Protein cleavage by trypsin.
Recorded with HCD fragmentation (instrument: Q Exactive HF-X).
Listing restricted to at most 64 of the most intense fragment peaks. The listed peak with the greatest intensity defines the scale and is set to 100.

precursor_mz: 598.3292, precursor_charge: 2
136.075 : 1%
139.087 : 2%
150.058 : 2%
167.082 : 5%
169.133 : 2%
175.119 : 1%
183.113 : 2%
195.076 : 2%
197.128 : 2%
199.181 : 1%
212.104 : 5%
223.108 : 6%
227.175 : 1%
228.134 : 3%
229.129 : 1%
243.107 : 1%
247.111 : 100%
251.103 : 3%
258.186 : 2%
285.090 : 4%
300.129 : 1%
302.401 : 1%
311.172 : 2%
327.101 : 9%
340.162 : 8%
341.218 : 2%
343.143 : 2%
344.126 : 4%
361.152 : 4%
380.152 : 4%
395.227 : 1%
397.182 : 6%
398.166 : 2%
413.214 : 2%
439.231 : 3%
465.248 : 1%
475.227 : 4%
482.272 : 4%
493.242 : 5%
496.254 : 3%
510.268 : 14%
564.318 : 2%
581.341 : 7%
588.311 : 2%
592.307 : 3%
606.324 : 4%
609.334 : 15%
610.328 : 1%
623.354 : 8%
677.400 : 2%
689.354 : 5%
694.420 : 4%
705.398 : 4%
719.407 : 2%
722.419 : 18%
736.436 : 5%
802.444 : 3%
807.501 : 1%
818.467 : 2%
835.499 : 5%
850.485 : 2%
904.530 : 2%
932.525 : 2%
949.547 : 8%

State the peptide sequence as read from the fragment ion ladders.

The precursor ion (m/z 598.3292, charge 2+) has a neutral mass of 1194.644 Da.

y-ion series, C-terminus onward, starting at 19.018 (water plus a proton):
y1 150.058: +131.040 = M
y2 247.111: +97.053 = P
y3 361.152: +114.041 = N
From the last y ion to the intact peptide (MH+): 834.50 = a gap of unknown composition

b ladder, starting at 1.007 for a proton, read from the N-terminus:
b2 197.128: +196.121 = a mass that would fit P + V
b3 311.172: +114.044 = N
b4 439.231: +128.059 = Q
b5 496.254: +57.023 = G
b6 609.334: +113.080 = L/I
b7 722.419: +113.085 = L/I
b8 835.499: +113.080 = L/I
b9 949.547: +114.048 = N
The gap from the last b ion to the whole peptide (MH+, less water) is 228.09, which corresponds to a mass that would fit D + L/I, or E + V, or M + P, or N + N

That gives <gap 196.121>NQGLLLNPM; these steps do not settle the rest. Mass does not tell L from I, so L stands for either.

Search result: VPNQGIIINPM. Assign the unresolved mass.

- VP: calculated 196.121, observed 196.121
Total: 1194.643 Da calculated, 1194.644 Da from the precursor.

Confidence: firm, 99%
Fragment annotation: 150.058 -> y1; 169.133 -> a2; 197.128 -> b2; 199.181 -> II-CO internal; 212.104 -> PN internal; 227.175 -> II internal; 228.134 -> IN internal; 243.107 -> NQ internal; 247.111 -> y2; 300.129 -> NQG internal; 311.172 -> b3; 340.162 -> PNQ internal; 341.218 -> IIN internal; 343.143 -> y3-H2O; 344.126 -> y3-NH3; 361.152 -> y3; 397.182 -> PNQG internal; 413.214 -> NQGI internal; 439.231 -> b4; 496.254 -> b5; 510.268 -> PNQGI internal; 581.341 -> a6; 592.307 -> b6-NH3; 609.334 -> b6; 623.354 -> PNQGII internal; 694.420 -> a7; 705.398 -> b7-NH3; 722.419 -> b7; 818.467 -> b8-NH3; 835.499 -> b8; 932.525 -> b9-NH3; 949.547 -> b9